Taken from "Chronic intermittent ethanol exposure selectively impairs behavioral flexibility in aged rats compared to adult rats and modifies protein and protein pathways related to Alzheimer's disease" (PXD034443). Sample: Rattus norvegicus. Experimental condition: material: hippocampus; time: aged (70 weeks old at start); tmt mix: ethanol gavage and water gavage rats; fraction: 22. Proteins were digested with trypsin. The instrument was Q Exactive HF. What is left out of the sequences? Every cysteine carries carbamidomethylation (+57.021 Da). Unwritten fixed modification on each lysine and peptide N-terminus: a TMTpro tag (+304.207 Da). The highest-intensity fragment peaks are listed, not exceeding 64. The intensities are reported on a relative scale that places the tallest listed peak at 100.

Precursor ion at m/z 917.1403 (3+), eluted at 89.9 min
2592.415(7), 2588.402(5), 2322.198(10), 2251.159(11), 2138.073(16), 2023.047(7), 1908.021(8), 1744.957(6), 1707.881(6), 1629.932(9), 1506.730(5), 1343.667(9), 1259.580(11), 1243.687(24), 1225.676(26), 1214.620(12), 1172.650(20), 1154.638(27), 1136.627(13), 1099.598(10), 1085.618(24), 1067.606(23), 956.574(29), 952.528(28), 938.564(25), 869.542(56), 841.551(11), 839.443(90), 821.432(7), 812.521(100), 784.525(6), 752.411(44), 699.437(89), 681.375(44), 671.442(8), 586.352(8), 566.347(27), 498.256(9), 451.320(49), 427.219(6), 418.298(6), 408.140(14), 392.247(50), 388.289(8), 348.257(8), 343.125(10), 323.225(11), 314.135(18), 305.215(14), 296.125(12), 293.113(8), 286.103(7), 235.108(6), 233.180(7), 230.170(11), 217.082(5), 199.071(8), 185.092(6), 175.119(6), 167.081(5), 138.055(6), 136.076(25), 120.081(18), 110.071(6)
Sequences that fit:
1. SPPLIGSESAYEDFLSADDK, 99%
Modified residues: only the fixed ones
Monoisotopic mass: 2748.3991 Da
Precursor error: -0.0 ppm
Matched intensity: 79%
Cleavages seen: 18 of 19
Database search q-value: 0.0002
Protein's organism: Rattus norvegicus
Precursor neutral mass: 2748.399 Da
Stretches of unproven order: none
Ion assignments:
120.081  imm F
136.076  imm Y
199.071  int. SE-H2O
217.082  int. SE
235.108  int. AY
293.113  int. YE
305.215  tag ion
392.247  b1
408.140  int. YED
451.320  y1
566.347  y2
586.352  b3
671.442  a4
681.375  y3
699.437  b4
752.411  y4
784.525  a5
812.521  b5
821.432  y5-H2O
839.443  y5
841.551  a6
869.542  b6
938.564  b7-H2O
952.528  y6
956.574  b7
1067.606  b8-H2O
1085.618  b8
1099.598  y7
1154.638  b9-H2O
1172.650  b9
1214.620  y8
1225.676  b10-H2O
1243.687  b10
1343.667  y9
1506.730  y10